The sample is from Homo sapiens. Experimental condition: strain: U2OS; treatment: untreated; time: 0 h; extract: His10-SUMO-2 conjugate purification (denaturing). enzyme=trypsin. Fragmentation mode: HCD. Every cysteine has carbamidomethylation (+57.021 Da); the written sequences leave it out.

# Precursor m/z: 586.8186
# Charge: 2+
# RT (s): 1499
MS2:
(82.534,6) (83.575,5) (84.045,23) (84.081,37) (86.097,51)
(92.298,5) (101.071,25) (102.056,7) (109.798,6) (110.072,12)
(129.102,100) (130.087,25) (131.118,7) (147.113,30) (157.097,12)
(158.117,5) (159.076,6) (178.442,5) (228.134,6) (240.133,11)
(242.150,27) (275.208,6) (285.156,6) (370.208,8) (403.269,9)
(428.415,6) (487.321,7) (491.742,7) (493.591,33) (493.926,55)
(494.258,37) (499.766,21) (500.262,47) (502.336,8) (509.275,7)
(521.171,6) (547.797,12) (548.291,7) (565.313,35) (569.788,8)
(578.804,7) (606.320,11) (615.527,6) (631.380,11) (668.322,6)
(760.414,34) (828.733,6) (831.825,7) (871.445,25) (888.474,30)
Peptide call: [Carbamyl]-LQQEEVQKK (confidence 99%)
Calculated mass: 1171.6197 Da; Error: +2.5 ppm; Source protein: Kinectin (KTN1, Q86UP2); Protein positions: 469-477; Precursor neutral mass: 1171.623 Da
Peak identities: {"y1": 147.113, "y2": 275.208, "y3": 403.269, "y4": 502.336, "y5": 631.380, "y6": 760.414, "y7": 888.474, "b1": 157.097, "b2": 285.156, "y1-NH3": 130.087, "y7-NH3": 871.445, "y8-H2O++": 499.766, "y8-NH3++": 500.262, "a1": 129.102, "internal-VQ": 228.134, "immonium E-H2O": 84.045, "immonium K-NH3": 84.081, "immonium L/I": 86.097, "immonium Q": 101.071, "immonium E": 102.056}